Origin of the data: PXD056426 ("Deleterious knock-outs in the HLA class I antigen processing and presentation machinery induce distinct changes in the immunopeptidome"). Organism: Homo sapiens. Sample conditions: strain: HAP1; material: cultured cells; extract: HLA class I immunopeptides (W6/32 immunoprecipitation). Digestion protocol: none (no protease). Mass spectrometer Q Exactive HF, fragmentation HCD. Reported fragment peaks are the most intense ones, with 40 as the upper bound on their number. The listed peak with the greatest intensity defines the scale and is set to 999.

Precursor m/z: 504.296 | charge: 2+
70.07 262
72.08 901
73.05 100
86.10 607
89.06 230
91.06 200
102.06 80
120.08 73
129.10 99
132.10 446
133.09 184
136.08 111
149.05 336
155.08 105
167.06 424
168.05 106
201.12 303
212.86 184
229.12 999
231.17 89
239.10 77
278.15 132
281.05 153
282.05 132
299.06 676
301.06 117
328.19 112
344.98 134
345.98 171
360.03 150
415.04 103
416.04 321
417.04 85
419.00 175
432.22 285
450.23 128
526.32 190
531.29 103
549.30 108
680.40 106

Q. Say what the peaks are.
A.
  132.10 y1+
  231.17 y2+
  526.32 y5+
  680.40 y7+
  229.12 b2+
  328.19 b3+
  201.12 a2+
  155.08 internal-PG
  450.23 internal-PGPPT
  549.30 internal-PGPPTV
  70.07 imm. P
  72.08 imm. V
  86.10 imm. L/I
  102.06 imm. E

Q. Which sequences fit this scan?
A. VEVPGPPTVL - 0.99

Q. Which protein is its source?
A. BBSome complex member BBS7 (BBS7, Q8IWZ6), residues 184 to 193.